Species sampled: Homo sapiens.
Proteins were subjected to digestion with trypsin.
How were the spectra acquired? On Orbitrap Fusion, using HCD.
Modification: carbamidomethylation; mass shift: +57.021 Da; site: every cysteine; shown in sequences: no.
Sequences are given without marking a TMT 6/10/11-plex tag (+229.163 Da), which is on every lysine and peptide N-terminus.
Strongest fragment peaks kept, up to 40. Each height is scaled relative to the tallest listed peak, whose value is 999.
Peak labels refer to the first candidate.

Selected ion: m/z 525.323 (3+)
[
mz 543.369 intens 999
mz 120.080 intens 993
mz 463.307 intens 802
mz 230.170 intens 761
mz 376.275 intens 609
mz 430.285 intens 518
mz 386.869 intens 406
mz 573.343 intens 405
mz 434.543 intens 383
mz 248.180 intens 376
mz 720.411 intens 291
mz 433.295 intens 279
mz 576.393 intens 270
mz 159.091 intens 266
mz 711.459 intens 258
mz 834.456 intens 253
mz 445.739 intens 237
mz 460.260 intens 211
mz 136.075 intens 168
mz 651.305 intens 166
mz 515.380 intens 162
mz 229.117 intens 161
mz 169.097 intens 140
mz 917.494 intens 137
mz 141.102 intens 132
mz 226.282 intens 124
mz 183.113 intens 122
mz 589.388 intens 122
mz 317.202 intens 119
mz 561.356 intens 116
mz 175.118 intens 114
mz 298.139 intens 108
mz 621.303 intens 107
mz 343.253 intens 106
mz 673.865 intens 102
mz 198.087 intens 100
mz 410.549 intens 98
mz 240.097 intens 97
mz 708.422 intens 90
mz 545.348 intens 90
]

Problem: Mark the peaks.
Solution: whole tag 230.170, int PAE 298.139, b(1) 317.202, y(1) 376.275, b(2) 430.285, y(2) 463.307, b(3) 543.369, y(3) 576.393, b(5) 711.459

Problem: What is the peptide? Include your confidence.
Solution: SLIPAEGTLSK (99%)

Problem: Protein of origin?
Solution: RNA-binding protein 34 (RBM34, P42696), residues 218 to 228.

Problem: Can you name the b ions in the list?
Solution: b1, b2, b3 and b5.

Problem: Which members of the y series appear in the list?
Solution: y1, y2 and y3.